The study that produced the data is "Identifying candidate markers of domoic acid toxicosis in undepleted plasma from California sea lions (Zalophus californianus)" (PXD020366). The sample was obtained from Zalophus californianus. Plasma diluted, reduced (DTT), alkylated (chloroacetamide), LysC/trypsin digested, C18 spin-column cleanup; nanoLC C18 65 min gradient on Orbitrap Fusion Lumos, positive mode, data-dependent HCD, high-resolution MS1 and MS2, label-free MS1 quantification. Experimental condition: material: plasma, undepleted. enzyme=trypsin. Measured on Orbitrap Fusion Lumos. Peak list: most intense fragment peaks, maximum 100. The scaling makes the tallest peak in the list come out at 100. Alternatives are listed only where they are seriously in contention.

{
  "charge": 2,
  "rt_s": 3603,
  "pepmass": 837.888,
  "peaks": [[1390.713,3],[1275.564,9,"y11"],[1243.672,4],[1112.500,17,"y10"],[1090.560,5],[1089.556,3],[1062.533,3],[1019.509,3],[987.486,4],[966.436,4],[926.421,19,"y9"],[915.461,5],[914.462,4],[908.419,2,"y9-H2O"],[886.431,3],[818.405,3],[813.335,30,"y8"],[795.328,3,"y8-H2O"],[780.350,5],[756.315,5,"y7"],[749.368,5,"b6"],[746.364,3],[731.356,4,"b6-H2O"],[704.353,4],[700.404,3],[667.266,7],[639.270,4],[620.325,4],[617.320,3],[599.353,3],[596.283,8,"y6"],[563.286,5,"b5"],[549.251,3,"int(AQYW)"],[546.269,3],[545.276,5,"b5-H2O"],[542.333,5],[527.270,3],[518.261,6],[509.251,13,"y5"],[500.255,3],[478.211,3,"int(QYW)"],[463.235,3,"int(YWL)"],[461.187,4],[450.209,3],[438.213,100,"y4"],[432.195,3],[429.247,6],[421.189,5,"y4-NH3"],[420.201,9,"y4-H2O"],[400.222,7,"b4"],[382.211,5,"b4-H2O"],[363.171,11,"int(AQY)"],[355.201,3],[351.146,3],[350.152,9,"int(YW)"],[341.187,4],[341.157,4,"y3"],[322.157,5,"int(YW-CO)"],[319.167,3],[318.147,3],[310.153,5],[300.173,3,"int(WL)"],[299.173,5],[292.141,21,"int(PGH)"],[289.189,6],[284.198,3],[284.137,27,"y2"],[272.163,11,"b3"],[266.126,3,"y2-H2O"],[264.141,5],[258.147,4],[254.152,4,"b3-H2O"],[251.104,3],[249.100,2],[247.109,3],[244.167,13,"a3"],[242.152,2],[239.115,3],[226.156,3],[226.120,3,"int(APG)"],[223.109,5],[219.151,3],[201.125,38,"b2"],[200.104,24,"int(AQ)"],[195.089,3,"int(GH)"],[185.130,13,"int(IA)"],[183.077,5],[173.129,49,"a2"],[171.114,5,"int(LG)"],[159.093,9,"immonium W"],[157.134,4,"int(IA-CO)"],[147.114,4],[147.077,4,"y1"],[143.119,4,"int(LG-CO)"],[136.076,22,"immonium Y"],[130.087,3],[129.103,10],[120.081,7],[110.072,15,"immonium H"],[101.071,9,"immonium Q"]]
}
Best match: SIAQYWLGC(cam)SAPGHQ, probability 0.99
Mods: carbamidomethylation on C9
Molecular formula: C74H107N21O22S
Matched intensity: 73%
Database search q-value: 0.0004
Source protein: Vitronectin (VTN, A0A6J2FMH5)
Taxon: Zalophus californianus
Order taken from the database: S1-I2